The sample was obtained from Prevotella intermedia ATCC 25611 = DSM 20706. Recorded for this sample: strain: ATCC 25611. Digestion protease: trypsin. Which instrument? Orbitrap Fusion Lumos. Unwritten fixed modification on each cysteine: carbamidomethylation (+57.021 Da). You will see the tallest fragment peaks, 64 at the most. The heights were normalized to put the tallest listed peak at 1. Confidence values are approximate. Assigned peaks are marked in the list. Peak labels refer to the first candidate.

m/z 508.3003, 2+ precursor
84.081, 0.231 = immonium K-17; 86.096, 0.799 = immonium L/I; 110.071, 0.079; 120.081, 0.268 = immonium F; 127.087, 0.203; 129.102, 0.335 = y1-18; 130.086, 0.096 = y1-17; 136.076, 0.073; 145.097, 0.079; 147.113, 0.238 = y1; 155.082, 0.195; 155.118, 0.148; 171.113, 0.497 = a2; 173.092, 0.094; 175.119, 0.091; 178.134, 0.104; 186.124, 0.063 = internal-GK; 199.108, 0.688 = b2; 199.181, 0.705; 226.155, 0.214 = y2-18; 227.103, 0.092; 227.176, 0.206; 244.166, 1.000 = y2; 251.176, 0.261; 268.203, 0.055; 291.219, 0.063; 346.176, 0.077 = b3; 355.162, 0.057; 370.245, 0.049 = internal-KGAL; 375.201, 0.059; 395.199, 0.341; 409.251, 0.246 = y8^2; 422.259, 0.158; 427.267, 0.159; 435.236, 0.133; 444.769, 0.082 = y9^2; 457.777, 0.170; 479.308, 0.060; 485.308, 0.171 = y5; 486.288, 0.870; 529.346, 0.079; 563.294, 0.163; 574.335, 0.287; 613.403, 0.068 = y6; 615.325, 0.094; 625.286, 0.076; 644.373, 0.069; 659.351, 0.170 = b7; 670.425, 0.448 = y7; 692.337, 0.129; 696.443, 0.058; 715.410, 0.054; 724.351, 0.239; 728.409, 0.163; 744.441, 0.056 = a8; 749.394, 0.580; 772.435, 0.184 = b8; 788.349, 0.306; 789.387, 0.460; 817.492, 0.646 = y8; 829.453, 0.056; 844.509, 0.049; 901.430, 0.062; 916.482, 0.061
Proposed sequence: [Delta:H(2)C(2)]-TAFGKGALPK
Certainty: 60%
Measured neutral mass: 1014.586 Da